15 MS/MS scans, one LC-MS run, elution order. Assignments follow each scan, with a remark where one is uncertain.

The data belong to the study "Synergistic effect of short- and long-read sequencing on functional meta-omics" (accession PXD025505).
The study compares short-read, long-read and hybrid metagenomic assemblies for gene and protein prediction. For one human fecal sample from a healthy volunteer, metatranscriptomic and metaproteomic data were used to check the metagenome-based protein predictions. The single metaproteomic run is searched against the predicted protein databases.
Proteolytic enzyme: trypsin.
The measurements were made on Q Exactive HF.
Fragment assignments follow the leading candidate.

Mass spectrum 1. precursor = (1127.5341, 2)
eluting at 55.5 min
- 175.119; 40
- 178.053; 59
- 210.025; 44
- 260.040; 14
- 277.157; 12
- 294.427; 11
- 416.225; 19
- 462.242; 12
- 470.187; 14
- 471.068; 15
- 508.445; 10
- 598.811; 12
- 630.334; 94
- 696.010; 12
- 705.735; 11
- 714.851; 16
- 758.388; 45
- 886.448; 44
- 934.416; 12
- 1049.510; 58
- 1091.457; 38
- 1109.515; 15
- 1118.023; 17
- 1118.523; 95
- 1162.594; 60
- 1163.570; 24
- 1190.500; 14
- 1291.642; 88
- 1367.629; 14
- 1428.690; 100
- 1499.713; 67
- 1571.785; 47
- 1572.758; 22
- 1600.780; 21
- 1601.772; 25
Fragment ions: y1+ (175.119) | y3+ (462.242) | y5+ (630.334) | y6+ (758.388) | y7+ (886.448) | y8+ (1049.510) | y9+ (1162.594) | y10+ (1291.642) | y11+ (1428.690) | y11++ (714.851) | y12+ (1499.713) | y13+ (1600.780) | b10+ (1091.457) | precursor-H2O++ (1118.023) | precursor-NH3++ (1118.523) | y13+ isotope (1601.772)
Candidates, best first:
1. ETSSTFTAHEIYQQPATWR as its M+1 isotope [0.99]
Neutral mass: 2253.054 Da (M+1 peak)

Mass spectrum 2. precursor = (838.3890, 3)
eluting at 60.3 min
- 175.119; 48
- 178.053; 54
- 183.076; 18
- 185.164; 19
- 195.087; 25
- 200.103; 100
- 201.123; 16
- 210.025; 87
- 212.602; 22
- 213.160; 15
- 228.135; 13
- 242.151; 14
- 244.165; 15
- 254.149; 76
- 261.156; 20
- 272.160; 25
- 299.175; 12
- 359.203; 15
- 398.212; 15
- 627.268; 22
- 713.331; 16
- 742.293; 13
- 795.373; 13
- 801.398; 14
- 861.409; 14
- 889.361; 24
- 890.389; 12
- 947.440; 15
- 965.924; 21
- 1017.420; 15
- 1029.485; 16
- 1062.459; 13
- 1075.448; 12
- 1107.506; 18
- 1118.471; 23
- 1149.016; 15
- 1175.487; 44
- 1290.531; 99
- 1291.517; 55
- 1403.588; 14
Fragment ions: y2+ (261.156) | y3+ (398.212) | y5+ (713.331) | y7+ (947.440) | y8+ (1062.459) | b2+ (200.103) | b3+ (299.175) | y19-NH3++ (1149.016) | b2-NH3+ (183.076) | b19-NH3++ (1118.471) | GIT-H2O internal (254.149) | GIT internal (272.160)
Candidates, best first:
1. AQVN(deam)GITQHLC(cam)LDDAYWEHNK [0.40]
2. AQVNGITQ(deam)HLC(cam)LDDAYWEHNK [0.35]
3. AQVNGITQHLC(cam)LDDAYWEHNK as its M+1 isotope [0.15]
Neutral mass: 2512.145 Da

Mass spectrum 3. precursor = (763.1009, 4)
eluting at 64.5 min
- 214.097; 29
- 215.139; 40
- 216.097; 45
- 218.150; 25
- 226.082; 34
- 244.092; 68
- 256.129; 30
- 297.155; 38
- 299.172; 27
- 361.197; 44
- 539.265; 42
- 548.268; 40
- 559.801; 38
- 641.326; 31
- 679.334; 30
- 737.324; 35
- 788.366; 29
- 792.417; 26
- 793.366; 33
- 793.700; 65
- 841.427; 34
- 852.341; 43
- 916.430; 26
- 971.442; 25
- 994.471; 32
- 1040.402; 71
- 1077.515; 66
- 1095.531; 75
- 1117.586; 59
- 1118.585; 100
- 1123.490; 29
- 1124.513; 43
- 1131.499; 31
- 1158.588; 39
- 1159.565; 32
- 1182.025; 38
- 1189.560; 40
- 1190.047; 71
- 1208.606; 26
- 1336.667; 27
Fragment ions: y11+ (1158.588) | y20++ (1131.499) | y21++ (1182.025) | b2+ (216.097) | b6+ (788.366) | b3-H2O+ (297.155)
Candidates, best first:
1. NTVWWTSDEYKN(deam)DNHPASEEAWAAVK [0.25]
2. NTVWWTSDEYKNDN(deam)HPASEEAWAAVK [0.25]
3. NTVWWTSDEYKNDNHPASEEAWAAVK as its M+1 isotope [0.10]
Neutral mass: 3048.374 Da

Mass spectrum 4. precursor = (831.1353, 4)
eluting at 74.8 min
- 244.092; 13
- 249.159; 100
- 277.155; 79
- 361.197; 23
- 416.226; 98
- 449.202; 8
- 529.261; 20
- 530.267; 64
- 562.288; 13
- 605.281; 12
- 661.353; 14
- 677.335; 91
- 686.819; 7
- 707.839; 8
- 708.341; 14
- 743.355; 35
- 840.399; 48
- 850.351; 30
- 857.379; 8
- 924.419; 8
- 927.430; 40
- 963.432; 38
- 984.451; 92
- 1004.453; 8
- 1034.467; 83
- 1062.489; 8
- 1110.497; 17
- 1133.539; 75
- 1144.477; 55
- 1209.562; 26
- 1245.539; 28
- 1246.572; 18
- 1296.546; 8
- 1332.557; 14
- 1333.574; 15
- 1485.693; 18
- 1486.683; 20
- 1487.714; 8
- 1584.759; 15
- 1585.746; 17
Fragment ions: y4+ (416.226) | y5+ (530.267) | y6+ (677.335) | y7+ (840.399) | y8+ (927.430) | y9+ (984.451) | y10+ (1144.477) | y11+ (1245.539) | y12+ (1332.557) | b2+ (277.155) | b5+ (562.288) | b6+ (661.353) | b13++ (707.839) | b14+ (1485.693) | b14++ (743.355) | b15+ (1584.759) | a2+ (249.159) | YVDA internal (449.202) | b13++ isotope (708.341)
Candidates, best first:
1. IYVDAVINHMSGNAVSAGTSSTC(cam)GSYFNPGSR as its M+2 isotope [0.85]
Neutral mass: 3320.512 Da (M+2 peak)

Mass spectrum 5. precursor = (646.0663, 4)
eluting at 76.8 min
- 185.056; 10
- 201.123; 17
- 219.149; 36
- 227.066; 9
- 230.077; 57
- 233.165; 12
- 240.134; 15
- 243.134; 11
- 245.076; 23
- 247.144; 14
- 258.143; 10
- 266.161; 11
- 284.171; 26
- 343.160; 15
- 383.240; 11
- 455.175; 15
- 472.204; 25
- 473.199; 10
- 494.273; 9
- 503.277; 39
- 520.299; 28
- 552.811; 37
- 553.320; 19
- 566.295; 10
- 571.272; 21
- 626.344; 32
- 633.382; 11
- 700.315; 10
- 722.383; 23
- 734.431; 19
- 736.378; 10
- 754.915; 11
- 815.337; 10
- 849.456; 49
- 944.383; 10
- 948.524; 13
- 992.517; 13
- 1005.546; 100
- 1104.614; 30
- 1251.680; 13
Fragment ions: y2+ (284.171) | y3+ (383.240) | y4+ (520.299) | y5+ (633.382) | y6+ (734.431) | y7+ (849.456) | y8+ (948.524) | y9+ (1005.546) | y9++ (503.277) | y10+ (1104.614) | y10++ (552.811) | y11+ (1251.680) | y11++ (626.344) | y14++ (754.915) | b2+ (230.077) | b3+ (343.160) | b4+ (472.204) | b5+ (571.272) | b6+ (700.315) | b7+ (815.337) | b8+ (944.383) | y2-H2O+ (266.161) | y9-H2O++ (494.273) | b4-NH3+ (455.175) | SL internal (201.123) | FV-CO internal (219.149) | ED-H2O internal (227.066) | GSL-H2O internal (240.134) | LE internal (243.134) | ED internal (245.076) | FV internal (247.144) | GSL internal (258.143)
Candidates, best first:
1. N(deam)NLEVEDEEGSLFVGVDTIHVHK [0.55]
2. NN(deam)LEVEDEEGSLFVGVDTIHVHK [0.45]
Neutral mass: 2580.236 Da

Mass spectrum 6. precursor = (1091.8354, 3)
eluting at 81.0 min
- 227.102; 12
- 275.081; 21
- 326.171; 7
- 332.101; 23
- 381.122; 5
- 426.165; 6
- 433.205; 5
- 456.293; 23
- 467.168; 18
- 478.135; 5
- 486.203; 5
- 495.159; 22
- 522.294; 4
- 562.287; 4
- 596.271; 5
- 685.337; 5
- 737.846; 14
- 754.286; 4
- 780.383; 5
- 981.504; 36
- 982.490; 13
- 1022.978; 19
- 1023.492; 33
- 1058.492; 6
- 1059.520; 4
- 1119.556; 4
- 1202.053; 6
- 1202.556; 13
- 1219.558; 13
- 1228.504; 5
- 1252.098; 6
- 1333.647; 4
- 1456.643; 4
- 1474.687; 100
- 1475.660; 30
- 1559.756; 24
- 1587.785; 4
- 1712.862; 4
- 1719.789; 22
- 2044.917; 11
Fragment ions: y4+ (522.294) | y8+ (981.504) | y13+ (1559.756) | y13++ (780.383) | y14+ (1719.789) | y17+ (2044.917) | y17++ (1022.978) | y18++ (1058.492) | y21++ (1202.053) | b2+ (275.081) | b3+ (332.101) | b4+ (495.159) | b11+ (1228.504) | b4-NH3+ (478.135) | b6-NH3+ (754.286) | a4+ (467.168) | PEV internal (326.171) | C(cam)GY internal (381.122) | PEVC(cam) internal (486.203) | y21++ isotope (1202.556)
Candidates, best first:
1. NC(cam)GYIYVGTEAPEVC(cam)PAC(cam)LHPQAYFEVK as its M+1 isotope [0.90]
Neutral mass: 3272.484 Da (M+1 peak)

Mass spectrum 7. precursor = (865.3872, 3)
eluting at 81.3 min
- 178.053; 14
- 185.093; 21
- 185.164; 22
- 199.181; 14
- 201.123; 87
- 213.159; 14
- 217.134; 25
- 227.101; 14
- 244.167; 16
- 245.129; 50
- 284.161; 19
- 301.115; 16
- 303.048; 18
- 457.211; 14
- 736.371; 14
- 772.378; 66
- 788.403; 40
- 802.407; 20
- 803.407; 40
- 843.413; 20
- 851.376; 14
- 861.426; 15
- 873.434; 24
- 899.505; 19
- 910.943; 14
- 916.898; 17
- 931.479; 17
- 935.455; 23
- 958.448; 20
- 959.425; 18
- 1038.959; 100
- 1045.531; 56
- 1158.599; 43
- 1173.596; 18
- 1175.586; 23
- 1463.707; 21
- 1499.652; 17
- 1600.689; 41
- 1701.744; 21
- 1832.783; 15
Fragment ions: y6+ (788.403) | y12+ (1499.652) | y13+ (1600.689) | y14+ (1701.744) | y14++ (851.376) | y15+ (1832.783) | y15++ (916.898) | y17++ (1038.959) | b2+ (201.123) | b3-H2O+ (284.161)
Candidates, best first:
1. SITTDPFMTTDN(deam)GNYFWDRPSK [0.65]
2. SITTDPFMTTDNGN(deam)YFWDRPSK [0.15]
Neutral mass: 2593.140 Da

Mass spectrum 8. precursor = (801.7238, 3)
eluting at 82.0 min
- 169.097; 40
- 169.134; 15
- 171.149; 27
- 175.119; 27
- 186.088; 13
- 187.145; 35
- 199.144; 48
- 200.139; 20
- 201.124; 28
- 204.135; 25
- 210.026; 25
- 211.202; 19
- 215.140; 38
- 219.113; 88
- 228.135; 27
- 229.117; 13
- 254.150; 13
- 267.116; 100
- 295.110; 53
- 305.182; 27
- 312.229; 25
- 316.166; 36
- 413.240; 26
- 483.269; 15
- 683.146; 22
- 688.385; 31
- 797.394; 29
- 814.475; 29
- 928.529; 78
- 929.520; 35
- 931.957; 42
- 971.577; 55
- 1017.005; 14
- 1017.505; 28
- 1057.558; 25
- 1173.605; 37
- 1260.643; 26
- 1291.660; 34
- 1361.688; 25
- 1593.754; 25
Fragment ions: y2+ (204.135) | y3+ (305.182) | y10+ (1173.605) | y11+ (1260.643) | y12+ (1361.688) | y14+ (1593.754) | y14++ (797.394) | b2+ (295.110) | a2+ (267.116) | PAF internal (316.166)
Candidates, best first:
1. YMTPAFVTMTSPC(pam)HFTLVTGK [0.35]
Neutral mass: 2402.150 Da

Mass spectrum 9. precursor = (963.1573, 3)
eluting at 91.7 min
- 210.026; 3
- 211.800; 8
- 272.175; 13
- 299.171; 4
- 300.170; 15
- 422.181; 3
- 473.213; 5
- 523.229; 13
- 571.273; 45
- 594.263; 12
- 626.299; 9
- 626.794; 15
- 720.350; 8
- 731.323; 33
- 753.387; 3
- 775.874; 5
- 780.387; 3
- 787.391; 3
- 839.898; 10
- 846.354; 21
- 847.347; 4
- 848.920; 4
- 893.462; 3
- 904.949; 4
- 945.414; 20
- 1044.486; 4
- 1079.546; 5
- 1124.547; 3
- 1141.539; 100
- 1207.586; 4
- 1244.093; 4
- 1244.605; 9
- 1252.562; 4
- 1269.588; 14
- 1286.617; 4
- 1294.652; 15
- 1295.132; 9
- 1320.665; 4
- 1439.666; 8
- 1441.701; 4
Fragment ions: y3+ (422.181) | y4+ (523.229) | y5+ (594.263) | y6+ (731.323) | y7+ (846.354) | y8+ (945.414) | y8++ (473.213) | y9+ (1044.486) | y10+ (1141.539) | y10++ (571.273) | y11+ (1269.588) | y13++ (720.350) | y16++ (904.949) | y24++ (1294.652) | b2+ (300.170) | b10+ (1079.546) | b14++ (753.387) | y11-NH3+ (1252.562) | y11-H2O++ (626.299) | y11-NH3++ (626.794) | y14-NH3++ (775.874) | y15-NH3++ (839.898) | a2+ (272.175) | QGL internal (299.171)
Candidates, best first:
1. LWTN(-nh3)GPIADKLQQGLQPVVDHATC(cam)SR [0.35]
2. LWTNGPIADKLQQ(-nh3)GLQPVVDHATC(cam)SR [0.30]
Neutral mass: 2886.450 Da

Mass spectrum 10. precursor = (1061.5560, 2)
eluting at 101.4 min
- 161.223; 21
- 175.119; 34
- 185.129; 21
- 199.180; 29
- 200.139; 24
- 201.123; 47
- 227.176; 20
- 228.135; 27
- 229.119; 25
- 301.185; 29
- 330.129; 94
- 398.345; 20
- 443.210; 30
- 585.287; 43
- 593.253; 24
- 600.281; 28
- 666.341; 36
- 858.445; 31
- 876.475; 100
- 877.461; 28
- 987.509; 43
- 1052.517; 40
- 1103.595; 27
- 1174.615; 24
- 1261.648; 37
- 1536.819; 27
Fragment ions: y5+ (666.341) | y7+ (876.475) | y9+ (1103.595) | y10+ (1174.615) | y11+ (1261.648) | y13+ (1536.819) | b3+ (330.129) | b4+ (443.210) | b6+ (585.287) | y8-NH3+ (987.509) | precursor-NH3++ (1052.517) | VQ-CO internal (200.139) | DI-CO internal (201.123) | VQ internal (228.135) | DI internal (229.119)
Candidates, best first:
1. DVDIAAFQSAVQPIYENLK as its M+1 isotope [0.90]
Neutral mass: 2121.097 Da (M+1 peak)

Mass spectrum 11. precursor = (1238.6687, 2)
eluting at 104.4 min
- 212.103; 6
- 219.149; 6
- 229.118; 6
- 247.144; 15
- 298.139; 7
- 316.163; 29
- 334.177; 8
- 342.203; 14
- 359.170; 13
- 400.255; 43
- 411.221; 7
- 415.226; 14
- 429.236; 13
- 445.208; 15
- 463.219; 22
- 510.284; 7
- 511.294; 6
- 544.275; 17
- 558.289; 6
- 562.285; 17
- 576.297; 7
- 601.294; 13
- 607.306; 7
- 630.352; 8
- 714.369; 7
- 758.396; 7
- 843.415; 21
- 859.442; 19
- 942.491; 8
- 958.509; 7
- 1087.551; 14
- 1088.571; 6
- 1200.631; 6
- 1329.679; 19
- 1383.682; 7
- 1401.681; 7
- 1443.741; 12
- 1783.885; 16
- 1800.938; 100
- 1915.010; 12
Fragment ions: y4+ (400.255) | y6+ (630.352) | y7+ (758.396) | y8+ (859.442) | y9+ (958.509) | y10+ (1087.551) | y11+ (1200.631) | y12+ (1329.679) | y16+ (1800.938) | b2+ (247.144) | b3+ (334.177) | b5+ (562.285) | y5-H2O+ (511.294) | y16-NH3+ (1783.885) | b3-H2O+ (316.163) | b4-H2O+ (415.226) | b5-H2O+ (544.275) | a2+ (219.149) | PN internal (212.103) | VE internal (229.118) | VEI internal (342.203) | PNF internal (359.170) | FSVE internal (463.219) | PNFIE internal (601.294)
Candidates, best first:
1. VFSVEIPNFIELEVTQTEPGVK as its M+1 isotope [0.90]
Neutral mass: 2475.323 Da (M+1 peak)

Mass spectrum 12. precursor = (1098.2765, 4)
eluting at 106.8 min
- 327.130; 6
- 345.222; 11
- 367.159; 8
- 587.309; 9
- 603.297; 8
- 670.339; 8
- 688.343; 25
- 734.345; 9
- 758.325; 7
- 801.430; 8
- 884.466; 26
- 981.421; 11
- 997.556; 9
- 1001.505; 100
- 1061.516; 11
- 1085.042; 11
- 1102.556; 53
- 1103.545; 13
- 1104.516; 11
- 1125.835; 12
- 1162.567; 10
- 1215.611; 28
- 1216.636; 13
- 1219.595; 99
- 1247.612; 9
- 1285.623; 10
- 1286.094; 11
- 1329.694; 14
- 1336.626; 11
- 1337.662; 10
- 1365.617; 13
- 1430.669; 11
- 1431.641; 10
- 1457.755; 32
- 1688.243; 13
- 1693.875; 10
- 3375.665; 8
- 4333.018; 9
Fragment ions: y3+ (345.222) | y5+ (603.297) | y6+ (734.345) | y9+ (1001.505) | y10+ (1102.556) | y11+ (1215.611) | y13+ (1457.755) | y15+ (1693.875) | y19++ (1085.042) | y22++ (1219.595) | y25++ (1430.669) | b7+ (688.343) | b8+ (801.430) | y21-NH3++ (1162.567) | b7-H2O+ (670.339) | b9-H2O+ (884.466) | b10-H2O+ (997.556)
Candidates, best first:
1. TTDVTGIITLPEGTEMC(cam)MPGDNVMMHVELLTPVAMEEGLR as its M+2 isotope [0.90]
Neutral mass: 4389.077 Da (M+2 peak)

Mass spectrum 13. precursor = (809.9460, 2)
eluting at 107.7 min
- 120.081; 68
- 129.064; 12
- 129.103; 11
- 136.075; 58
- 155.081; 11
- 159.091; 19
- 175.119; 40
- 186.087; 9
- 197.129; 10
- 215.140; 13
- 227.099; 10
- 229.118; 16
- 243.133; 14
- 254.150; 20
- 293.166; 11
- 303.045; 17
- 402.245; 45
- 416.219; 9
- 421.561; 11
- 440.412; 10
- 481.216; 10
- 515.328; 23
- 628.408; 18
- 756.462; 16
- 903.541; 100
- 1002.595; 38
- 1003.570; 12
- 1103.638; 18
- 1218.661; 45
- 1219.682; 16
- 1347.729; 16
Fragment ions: none
Candidates, best first: no peptide assigned
Neutral mass: 1617.877 Da

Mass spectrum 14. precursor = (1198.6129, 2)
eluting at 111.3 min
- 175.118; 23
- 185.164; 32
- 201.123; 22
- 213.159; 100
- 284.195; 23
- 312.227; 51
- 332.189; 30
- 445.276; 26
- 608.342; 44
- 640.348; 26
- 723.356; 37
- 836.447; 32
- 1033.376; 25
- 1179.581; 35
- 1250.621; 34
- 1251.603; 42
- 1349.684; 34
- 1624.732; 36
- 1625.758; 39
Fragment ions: y3+ (332.189) | y4+ (445.276) | y5+ (608.342) | y6+ (723.356) | y7+ (836.447) | y10+ (1179.581) | y11+ (1250.621) | y12+ (1349.684) | y14+ (1624.732) | b2+ (213.159) | b3+ (312.227) | y2-NH3+ (201.123) | b7-H2O+ (640.348) | a2+ (185.164) | IVA internal (284.195)
Candidates, best first:
1. VIVAMGSIC(cam)DVADEVIDYLNAK as its M+1 isotope [0.90]
Neutral mass: 2395.211 Da (M+1 peak)

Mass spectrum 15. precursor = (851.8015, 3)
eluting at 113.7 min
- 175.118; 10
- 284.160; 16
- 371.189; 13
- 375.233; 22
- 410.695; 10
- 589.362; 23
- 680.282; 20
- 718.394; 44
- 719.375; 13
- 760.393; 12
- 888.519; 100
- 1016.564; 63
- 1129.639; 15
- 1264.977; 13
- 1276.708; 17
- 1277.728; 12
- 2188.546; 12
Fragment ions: y1+ (175.118) | y3+ (375.233) | y5+ (589.362) | y6+ (718.394) | y8+ (888.519) | y9+ (1016.564) | y10+ (1129.639) | y11+ (1276.708) | SPV internal (284.160) | SPVS internal (371.189)
Candidates, best first:
1. DTGATISPVSSFIFLQGLETLSLR as its M+1 isotope [0.90]
Neutral mass: 2552.383 Da (M+1 peak)